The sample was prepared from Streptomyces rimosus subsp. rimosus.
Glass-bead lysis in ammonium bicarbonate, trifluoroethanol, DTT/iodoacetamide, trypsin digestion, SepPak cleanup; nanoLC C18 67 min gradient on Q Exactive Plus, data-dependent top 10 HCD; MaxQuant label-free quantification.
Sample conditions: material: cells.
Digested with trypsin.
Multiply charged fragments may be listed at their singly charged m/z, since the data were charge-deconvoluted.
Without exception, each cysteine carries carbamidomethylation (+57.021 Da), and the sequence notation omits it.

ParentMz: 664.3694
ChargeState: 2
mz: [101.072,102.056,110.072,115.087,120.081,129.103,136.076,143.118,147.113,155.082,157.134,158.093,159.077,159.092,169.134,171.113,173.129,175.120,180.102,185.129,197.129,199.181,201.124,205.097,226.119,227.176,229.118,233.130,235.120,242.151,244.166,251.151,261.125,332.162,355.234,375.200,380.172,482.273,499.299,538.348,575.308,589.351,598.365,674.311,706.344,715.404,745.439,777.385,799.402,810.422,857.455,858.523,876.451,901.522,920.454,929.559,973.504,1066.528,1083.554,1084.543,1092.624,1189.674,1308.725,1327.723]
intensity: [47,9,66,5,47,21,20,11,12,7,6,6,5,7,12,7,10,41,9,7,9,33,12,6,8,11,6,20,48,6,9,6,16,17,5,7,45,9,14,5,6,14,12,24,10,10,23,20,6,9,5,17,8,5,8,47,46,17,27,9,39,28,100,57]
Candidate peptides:
- LIQPVAMEEGLK (prob. 98%)
Chemical formula: C59H102N14O18S
Calculated monoisotopic mass: 1326.7217 Da
Mass error: +1.9 ppm
Matched intensity: 27%
Cleavages seen: 7 of 11
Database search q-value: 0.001
Source protein: Elongation factor Tu (tuf2, A0ABY3Z539)
Position in protein: 366-377
Taxon: Streptomyces rimosus
Cleavage: one end was not made by the enzyme
Stretches of unproven order: E8-L11
Assignments: 1327.723 [precursor]; 101.072 [immonium Q]; 973.504 [y9]; 199.181 [a2]; 1083.554 [y10-H2O]; 129.103 [y1-H2O]; 777.385 [y7]; 147.113 [y1]; 227.176 [b2]; 706.344 [y6]; 1084.543 [y10-NH3]; 102.056 [immonium E]; 876.451 [y8]; 575.308 [y5]; 355.234 [b3]
Another precursor seems to contribute: HPYALFVPQVR [z=2] - 175.120 [y1]; 235.120 [b2]; 499.299 [y4]; 598.365 [y5]; 745.439 [y6]; 858.523 [y7]; 929.559 [y8]; 1092.624 [y9]; 1189.674 [y10]